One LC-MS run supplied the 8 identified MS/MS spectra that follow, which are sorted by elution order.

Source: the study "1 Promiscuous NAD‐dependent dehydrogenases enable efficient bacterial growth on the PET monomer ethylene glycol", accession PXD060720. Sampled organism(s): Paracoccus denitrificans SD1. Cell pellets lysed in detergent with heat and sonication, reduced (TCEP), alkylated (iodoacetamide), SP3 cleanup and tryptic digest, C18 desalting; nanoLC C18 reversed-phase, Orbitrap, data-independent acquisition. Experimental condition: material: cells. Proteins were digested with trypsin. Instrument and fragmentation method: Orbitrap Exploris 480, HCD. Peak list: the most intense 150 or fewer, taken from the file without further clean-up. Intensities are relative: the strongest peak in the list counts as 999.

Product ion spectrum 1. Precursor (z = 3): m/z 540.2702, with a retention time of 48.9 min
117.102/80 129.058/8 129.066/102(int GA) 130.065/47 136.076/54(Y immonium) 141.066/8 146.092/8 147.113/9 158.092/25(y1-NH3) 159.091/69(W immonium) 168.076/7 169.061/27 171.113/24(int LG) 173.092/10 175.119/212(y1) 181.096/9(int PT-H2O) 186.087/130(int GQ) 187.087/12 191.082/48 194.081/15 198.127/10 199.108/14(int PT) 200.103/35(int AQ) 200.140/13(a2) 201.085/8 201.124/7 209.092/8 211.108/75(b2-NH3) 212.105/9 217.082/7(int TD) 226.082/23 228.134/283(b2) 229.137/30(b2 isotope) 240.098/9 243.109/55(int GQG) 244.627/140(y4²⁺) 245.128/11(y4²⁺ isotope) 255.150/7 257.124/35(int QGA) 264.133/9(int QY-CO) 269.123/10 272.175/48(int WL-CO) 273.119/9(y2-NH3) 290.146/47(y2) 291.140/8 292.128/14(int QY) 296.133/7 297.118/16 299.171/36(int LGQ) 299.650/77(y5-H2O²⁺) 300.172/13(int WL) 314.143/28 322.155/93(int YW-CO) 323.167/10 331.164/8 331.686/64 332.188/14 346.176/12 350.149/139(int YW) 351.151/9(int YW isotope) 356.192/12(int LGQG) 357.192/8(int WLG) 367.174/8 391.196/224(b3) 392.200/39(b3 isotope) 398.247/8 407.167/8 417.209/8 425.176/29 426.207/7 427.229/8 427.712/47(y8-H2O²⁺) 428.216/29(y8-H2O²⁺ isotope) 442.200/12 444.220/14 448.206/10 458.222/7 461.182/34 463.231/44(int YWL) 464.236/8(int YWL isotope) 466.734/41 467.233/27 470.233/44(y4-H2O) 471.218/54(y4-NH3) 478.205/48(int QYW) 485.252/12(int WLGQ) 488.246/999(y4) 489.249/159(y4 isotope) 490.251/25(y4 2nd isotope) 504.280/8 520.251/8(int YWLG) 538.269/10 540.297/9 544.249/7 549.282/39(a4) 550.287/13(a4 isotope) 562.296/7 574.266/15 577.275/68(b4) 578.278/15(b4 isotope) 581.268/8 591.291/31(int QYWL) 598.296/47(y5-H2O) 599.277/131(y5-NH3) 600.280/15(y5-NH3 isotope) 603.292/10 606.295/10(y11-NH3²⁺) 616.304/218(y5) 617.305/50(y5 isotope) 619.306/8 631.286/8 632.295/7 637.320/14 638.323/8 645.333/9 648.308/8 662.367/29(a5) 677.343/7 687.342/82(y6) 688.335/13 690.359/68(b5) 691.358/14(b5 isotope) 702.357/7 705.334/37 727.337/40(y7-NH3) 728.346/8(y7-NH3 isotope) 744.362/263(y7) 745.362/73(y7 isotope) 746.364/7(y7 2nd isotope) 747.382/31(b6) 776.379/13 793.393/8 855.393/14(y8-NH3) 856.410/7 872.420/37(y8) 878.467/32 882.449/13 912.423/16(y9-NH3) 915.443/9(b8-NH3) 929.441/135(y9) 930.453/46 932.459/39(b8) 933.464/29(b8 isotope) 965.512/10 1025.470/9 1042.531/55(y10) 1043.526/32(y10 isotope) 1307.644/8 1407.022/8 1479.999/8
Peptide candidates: {"VQYWLGQGAQPTDR": 0.99}
Mods: none; From protein: Small ribosomal subunit protein bS16 (rpsP, A1B8V3)

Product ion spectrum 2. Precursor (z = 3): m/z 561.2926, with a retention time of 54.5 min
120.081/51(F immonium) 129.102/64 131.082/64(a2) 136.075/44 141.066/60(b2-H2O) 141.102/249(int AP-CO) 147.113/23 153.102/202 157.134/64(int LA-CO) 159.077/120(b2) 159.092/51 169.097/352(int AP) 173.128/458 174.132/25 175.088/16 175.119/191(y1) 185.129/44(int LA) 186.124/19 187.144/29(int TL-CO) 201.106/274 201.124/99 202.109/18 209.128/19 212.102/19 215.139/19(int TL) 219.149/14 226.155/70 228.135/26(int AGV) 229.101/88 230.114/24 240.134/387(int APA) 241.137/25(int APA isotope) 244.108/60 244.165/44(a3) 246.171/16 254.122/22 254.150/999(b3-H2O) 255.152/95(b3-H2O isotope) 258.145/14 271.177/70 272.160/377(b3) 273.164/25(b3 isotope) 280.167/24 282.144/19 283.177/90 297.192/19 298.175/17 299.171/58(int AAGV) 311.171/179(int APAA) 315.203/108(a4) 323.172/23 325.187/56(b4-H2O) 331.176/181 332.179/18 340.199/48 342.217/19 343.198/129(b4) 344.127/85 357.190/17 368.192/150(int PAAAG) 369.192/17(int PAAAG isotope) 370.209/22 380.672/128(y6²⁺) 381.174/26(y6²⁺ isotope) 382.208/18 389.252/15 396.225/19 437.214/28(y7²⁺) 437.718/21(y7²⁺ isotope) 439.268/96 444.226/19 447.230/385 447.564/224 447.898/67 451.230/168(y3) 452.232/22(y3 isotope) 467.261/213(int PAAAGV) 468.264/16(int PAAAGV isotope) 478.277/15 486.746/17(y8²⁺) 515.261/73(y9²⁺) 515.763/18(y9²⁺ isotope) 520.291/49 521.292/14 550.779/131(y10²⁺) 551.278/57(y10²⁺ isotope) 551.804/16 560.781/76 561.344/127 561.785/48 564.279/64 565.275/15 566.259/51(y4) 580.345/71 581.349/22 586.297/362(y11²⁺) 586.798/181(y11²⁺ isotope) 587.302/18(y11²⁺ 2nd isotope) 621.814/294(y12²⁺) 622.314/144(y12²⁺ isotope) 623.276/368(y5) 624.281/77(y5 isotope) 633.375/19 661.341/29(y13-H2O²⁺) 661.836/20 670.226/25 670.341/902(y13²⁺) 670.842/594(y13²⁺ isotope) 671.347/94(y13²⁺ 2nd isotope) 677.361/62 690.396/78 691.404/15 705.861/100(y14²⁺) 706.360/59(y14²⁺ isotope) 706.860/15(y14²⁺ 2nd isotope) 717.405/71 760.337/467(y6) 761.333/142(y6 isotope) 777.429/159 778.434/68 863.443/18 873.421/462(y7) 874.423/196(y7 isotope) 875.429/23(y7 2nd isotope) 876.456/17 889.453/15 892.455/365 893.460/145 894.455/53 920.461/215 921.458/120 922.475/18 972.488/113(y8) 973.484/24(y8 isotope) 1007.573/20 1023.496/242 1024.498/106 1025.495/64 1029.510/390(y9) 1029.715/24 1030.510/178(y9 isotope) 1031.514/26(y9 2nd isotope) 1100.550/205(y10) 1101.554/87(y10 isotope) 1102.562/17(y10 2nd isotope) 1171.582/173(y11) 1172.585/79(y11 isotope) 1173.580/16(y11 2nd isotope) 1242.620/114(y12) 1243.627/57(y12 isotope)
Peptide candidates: {"GTLAPAAAGVIHGDFER": 0.99}
Mods: none; From protein: Ribosome-binding ATPase YchF (ychF, A1AYV4)

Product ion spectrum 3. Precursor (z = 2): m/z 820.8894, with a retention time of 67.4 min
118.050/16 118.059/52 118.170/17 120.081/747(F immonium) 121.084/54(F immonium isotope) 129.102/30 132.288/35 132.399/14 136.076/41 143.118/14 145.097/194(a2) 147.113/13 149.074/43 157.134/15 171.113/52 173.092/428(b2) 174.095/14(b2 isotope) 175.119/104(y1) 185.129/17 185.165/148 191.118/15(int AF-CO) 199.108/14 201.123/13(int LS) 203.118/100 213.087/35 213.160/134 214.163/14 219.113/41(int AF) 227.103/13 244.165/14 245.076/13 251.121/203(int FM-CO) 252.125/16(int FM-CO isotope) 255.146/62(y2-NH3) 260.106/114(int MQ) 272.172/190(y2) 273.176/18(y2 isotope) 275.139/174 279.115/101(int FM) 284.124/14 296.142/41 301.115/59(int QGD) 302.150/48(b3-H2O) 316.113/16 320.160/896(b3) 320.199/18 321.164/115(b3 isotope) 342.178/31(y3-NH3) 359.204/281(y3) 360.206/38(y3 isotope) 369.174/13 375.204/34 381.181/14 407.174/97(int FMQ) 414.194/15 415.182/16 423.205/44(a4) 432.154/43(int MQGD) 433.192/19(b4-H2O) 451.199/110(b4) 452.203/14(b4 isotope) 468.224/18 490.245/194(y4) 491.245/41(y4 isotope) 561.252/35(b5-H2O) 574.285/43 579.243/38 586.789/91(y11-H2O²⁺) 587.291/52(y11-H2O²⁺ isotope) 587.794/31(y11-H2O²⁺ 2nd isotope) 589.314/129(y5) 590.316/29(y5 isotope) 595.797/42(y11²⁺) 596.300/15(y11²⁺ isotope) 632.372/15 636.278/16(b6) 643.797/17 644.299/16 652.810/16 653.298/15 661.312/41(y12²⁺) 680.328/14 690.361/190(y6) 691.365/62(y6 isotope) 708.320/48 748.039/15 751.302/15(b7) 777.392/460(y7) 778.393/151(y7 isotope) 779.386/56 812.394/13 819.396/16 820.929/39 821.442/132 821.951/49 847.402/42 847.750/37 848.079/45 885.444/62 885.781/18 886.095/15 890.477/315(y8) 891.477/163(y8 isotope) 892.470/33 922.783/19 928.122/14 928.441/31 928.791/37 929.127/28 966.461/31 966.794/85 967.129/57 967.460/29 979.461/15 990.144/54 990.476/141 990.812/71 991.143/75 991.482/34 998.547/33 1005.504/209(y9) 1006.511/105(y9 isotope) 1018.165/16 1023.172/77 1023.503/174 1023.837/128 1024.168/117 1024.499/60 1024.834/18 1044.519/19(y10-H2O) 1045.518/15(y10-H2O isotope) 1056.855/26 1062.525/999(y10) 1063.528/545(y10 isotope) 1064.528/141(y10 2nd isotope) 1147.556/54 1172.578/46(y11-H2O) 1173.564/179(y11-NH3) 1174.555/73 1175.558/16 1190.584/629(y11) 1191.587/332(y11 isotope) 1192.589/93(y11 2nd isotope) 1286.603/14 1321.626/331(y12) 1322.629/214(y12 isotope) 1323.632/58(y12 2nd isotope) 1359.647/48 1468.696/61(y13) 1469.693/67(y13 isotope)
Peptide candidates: {"TAFMQGDLSTVMSPR": 0.99}
Mods: none; From protein: Cobaltochelatase subunit CobS (Pden_2189, A1B437)

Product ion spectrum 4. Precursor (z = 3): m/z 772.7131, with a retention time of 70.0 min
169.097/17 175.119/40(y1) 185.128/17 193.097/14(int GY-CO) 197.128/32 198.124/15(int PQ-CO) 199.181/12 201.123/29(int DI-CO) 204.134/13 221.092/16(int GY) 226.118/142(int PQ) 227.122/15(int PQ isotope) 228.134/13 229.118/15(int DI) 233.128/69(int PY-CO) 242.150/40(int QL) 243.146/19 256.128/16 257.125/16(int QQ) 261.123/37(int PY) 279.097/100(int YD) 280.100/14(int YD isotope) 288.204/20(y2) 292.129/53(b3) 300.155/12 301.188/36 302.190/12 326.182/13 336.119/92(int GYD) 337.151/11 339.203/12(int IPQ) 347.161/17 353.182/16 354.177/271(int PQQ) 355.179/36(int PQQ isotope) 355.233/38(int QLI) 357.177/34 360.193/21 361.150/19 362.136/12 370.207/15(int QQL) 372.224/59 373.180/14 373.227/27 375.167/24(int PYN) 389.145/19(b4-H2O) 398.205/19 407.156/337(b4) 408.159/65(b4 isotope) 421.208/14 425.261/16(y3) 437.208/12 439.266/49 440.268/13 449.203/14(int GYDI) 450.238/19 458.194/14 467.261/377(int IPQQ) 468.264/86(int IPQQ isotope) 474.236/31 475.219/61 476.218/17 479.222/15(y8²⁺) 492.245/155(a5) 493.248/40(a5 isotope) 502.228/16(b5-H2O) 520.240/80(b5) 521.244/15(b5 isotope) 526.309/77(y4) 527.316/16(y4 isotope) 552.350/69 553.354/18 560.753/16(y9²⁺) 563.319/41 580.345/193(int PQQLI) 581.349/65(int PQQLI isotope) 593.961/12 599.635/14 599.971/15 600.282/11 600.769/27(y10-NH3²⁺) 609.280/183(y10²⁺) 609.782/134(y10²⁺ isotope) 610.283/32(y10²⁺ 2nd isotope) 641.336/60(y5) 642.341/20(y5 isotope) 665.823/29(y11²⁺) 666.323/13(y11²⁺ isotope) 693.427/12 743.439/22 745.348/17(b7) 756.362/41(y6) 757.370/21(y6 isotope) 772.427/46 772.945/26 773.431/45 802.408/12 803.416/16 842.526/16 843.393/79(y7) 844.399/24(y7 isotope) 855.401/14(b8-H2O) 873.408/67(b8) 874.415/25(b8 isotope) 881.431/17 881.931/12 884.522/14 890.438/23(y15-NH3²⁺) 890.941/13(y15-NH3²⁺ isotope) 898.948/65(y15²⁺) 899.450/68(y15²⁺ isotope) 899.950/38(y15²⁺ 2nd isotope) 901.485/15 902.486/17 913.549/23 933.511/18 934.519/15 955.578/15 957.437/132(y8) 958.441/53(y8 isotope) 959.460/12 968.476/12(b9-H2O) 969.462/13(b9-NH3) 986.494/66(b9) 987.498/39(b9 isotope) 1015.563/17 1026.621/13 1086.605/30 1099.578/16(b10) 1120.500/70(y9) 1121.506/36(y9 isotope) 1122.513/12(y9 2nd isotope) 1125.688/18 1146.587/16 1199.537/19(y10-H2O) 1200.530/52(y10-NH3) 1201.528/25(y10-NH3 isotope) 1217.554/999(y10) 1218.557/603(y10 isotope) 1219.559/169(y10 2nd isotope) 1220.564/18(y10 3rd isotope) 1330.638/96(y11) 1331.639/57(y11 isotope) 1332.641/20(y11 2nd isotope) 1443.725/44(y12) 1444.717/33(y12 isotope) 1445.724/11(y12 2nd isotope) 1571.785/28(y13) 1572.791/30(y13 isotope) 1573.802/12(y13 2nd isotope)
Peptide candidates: {"AGYDIPQQLIPYNSDDTHLR": 0.99}
Mods: none; From protein: L-asparagine ABC transporter membrane protein / L-glutamine ABC transporter membrane protein / L-glutamate ABC transporter membrane protein / L-aspartate ABC transporter membrane protein (Pden_0794, A1B062)

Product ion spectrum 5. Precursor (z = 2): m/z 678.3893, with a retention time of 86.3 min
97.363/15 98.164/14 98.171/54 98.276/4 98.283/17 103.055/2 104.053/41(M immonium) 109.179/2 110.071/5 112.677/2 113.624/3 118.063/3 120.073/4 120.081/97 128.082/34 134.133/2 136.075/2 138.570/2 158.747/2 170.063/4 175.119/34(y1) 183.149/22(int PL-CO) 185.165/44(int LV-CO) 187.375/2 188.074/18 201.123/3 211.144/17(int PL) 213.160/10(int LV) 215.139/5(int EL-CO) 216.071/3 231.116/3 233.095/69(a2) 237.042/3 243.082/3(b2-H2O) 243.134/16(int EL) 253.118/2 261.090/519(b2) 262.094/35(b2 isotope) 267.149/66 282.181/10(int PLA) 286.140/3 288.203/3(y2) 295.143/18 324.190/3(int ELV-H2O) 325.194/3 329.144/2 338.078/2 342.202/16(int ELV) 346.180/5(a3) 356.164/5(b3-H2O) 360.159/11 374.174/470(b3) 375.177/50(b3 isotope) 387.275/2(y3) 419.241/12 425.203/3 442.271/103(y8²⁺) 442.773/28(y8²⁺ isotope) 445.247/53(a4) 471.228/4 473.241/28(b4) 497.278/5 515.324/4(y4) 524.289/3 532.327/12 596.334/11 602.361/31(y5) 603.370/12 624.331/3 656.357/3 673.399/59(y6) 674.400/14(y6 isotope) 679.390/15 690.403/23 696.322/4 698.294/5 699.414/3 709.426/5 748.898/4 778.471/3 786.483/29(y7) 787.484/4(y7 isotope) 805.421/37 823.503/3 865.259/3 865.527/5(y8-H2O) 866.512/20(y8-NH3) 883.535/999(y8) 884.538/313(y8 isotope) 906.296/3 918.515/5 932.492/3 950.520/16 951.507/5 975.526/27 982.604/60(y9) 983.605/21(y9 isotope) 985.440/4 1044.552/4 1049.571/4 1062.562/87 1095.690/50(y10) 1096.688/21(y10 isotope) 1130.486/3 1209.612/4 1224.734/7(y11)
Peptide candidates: {"MELVPLASQVLR": 0.99}
Mods: none; From protein: Ppx/GppA phosphatase (Pden_1303, A1B1L4)

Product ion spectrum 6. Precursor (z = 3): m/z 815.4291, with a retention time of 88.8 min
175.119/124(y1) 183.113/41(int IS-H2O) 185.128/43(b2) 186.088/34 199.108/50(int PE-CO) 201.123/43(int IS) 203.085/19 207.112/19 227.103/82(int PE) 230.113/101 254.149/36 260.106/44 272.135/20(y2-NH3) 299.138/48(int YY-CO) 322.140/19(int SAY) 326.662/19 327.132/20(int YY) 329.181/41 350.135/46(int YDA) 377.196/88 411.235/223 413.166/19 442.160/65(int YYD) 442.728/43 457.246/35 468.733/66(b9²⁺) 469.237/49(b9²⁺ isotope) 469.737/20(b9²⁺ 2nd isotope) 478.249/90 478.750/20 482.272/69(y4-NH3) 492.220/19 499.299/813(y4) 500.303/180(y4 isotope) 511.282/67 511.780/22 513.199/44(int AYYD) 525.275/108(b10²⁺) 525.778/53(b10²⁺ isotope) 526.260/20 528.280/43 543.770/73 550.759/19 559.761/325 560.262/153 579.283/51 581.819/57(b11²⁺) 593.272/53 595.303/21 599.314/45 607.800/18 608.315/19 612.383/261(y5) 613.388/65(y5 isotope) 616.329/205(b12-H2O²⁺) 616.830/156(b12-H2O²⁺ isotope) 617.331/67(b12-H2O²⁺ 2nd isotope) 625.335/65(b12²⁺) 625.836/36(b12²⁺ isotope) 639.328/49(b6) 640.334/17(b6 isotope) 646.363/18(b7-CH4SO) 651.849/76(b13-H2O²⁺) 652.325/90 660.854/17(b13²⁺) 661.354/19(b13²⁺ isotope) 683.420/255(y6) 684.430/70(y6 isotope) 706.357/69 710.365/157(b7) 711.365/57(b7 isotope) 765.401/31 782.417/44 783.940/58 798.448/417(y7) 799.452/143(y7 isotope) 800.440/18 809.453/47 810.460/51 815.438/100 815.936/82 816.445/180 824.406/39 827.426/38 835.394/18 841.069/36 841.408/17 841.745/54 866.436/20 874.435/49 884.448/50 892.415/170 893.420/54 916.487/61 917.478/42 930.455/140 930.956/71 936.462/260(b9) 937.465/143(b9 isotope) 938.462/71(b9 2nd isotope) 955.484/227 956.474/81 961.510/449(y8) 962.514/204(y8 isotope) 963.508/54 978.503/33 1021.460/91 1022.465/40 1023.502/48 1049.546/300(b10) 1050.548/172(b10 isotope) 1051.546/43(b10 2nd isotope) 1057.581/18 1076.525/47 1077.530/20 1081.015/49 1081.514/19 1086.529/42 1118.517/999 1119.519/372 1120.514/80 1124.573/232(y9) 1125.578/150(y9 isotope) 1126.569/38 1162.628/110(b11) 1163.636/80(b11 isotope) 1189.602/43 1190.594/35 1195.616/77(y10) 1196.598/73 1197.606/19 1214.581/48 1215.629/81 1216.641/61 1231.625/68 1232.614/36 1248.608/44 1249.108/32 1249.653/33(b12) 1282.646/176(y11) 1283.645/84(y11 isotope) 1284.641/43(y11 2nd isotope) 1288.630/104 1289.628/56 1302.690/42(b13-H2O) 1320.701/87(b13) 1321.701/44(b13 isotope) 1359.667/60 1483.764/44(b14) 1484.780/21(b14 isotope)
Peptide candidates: {"LAM[Oxidation]AVHAPEIISAYYDAIPLNR": 0.99}
Mods: oxidation on M3; From protein: Short-chain dehydrogenase/reductase SDR (Pden_4822, A1BBI9)
Looks chimeric with: TQVQAALDGAMAGLPEGELTDAMR (3+, m/z 815.73): b2 230.113, b3 329.181, y3 377.196, y4 492.220, b5 528.280, y5 593.272, b6 599.314, y6 706.357, b8 827.426, y7 835.394, b9 884.448, y8 892.415, b10 955.484, y9 1021.460, b11 1086.529, y10 1118.517, b13 1214.581

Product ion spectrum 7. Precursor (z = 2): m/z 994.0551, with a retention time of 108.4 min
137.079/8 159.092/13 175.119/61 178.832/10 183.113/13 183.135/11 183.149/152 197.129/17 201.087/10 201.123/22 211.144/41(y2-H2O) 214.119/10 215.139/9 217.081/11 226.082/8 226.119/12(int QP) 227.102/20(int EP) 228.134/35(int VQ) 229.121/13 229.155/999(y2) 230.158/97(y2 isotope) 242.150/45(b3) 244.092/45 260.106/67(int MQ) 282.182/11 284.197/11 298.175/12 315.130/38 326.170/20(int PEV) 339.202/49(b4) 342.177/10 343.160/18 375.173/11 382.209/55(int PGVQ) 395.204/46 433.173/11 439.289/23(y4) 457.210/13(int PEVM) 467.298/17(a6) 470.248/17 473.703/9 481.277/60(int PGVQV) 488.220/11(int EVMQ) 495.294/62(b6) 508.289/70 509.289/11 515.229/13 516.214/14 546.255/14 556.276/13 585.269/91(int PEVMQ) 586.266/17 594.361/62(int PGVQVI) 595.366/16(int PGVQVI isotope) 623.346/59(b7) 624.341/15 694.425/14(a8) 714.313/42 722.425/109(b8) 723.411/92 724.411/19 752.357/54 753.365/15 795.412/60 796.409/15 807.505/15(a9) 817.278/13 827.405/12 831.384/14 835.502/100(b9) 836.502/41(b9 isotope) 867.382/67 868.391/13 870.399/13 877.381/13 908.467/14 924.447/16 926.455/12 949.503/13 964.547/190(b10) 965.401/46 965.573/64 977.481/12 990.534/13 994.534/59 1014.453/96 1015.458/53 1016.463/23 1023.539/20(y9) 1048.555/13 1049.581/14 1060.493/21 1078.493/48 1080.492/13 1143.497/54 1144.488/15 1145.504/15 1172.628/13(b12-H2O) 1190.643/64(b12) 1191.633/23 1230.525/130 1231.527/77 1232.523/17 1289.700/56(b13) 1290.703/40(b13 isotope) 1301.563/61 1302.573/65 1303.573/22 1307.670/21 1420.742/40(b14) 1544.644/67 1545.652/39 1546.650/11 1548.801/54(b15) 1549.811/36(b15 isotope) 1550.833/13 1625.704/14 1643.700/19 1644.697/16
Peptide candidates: {"AGLPGVQVIEPEVMQPIPL": 0.90}
Mods: none; From protein: UPF0173 metal-dependent hydrolase Pden_0574 (Pden_0574, A1AZJ2)

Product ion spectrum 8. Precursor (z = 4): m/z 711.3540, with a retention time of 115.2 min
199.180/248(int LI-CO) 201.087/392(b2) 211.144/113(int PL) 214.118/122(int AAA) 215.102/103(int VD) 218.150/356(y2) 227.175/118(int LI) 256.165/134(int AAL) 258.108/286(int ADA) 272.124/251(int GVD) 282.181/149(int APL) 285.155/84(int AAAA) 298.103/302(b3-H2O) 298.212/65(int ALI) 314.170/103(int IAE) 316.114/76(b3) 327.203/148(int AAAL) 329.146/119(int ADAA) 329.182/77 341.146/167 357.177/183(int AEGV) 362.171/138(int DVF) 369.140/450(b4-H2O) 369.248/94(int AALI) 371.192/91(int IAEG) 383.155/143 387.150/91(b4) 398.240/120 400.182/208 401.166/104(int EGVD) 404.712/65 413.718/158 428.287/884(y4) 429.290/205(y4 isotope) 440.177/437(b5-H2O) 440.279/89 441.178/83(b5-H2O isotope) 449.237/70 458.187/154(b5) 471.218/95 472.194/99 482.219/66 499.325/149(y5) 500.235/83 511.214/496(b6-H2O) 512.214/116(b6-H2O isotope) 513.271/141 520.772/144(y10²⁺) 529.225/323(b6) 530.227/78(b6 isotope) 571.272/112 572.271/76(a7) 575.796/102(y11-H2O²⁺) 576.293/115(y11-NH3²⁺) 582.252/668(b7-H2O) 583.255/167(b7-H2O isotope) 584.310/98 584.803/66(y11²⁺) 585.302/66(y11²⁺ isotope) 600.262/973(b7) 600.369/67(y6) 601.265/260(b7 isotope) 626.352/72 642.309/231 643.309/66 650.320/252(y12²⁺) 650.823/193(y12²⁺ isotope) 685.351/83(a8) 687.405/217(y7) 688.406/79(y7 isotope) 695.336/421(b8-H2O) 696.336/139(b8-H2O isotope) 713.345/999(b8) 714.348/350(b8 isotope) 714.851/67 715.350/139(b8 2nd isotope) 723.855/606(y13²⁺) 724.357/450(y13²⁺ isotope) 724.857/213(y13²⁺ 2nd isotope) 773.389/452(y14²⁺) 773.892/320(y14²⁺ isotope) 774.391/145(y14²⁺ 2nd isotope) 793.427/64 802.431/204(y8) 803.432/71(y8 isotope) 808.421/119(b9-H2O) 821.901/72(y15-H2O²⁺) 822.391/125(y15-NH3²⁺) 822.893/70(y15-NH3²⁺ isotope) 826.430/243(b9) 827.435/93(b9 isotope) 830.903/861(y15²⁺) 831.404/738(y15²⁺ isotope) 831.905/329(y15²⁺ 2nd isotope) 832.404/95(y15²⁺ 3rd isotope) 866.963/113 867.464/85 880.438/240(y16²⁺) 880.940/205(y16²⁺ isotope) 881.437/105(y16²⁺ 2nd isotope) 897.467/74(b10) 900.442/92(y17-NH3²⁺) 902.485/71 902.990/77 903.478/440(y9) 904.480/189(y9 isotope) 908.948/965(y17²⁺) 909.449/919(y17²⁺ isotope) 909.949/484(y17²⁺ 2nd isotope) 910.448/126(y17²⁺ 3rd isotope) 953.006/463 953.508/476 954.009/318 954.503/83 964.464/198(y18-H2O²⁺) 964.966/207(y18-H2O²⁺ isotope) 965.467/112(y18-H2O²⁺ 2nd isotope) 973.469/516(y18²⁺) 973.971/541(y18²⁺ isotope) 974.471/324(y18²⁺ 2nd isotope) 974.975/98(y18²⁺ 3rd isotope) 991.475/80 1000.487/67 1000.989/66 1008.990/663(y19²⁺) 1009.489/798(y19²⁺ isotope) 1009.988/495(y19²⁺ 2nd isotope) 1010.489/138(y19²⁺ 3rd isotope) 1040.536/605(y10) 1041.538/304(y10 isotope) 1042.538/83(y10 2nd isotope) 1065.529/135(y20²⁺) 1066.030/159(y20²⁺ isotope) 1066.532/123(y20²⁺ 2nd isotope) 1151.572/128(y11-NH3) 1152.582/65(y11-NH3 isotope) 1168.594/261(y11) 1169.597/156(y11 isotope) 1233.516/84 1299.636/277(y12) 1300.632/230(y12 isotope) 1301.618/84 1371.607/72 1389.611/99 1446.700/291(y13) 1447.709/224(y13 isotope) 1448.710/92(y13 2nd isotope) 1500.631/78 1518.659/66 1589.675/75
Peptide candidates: {"EADAAAALIAEGVDVFMQHTDSTAPLAK": 0.99}
Mods: none; From protein: Nucleoside-binding protein (Pden_1766, A1B2W9)